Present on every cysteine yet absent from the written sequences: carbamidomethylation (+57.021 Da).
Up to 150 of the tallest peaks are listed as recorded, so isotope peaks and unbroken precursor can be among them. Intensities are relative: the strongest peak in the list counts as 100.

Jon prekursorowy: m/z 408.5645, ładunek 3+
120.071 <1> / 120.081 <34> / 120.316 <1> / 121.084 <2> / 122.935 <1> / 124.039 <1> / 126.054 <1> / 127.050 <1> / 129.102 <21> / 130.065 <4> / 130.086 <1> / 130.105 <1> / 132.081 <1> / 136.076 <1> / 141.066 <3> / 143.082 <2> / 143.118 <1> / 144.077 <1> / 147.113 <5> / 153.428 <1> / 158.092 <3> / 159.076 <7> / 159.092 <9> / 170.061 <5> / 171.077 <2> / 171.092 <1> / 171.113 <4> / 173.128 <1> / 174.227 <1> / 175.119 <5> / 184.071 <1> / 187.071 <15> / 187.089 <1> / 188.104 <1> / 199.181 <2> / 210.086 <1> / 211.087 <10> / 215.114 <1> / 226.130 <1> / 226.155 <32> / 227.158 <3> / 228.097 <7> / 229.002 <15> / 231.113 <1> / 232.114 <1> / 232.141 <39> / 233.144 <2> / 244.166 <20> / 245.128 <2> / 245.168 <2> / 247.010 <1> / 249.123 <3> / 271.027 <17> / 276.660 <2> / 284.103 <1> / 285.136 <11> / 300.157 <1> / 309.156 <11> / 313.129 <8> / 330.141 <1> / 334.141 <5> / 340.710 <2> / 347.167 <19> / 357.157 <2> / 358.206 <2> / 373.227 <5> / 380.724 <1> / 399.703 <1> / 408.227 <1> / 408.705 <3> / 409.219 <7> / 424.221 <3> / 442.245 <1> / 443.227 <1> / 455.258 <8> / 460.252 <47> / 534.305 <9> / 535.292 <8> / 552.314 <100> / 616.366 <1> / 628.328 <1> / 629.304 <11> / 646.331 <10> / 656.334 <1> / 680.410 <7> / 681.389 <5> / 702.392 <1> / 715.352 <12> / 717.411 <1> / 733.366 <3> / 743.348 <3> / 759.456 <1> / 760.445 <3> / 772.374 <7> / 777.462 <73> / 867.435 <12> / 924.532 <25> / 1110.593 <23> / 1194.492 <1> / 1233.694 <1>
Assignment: IGEFPKPPNPK (confident)
Calculated mass: 1222.6710 Da
Error: +0.5 ppm
Cleavages seen: 10 of 10
Protein's organism: Trichoplusia ni
Precursor neutral mass: 1222.672 Da
Residues whose order the peaks leave open: none
Peaks accounted for:
147.113 y1+
244.166 y2+
358.206 y3+
455.258 y4+
552.314 y5+
276.660 y5++
680.410 y6+
340.710 y6++
777.462 y7+
924.532 y8+
1110.593 y10+
171.113 b2+
300.157 b3+
129.102 y1-H2O+
130.086 y1-NH3+
226.155 y2-H2O+
171.092 y3-NH3++
535.292 y5-NH3+
380.724 y7-NH3++
143.118 a2+
159.076 internal GE-CO
187.071 internal GE
245.128 internal FP
309.156 internal PPN
334.141 internal GEF
373.227 internal FPK
534.305 internal PKPPN
120.081 immonium F
121.084 immonium F isotope
130.105 y1-H2O+ isotope
227.158 y2-H2O+ isotope
245.168 y2+ isotope

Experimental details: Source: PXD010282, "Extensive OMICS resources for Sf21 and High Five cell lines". Species listed for the study: Spodoptera frugiperda and Trichoplusia ni. The sample: strain: High Five; material: cells; extract: tryptic peptides, high pH reversed-phase prefractionated; method: MaxQuant Andromeda peak list, HCD FTMS. Protease used: trypsin. Note that fragments of known charge are reported as if singly charged.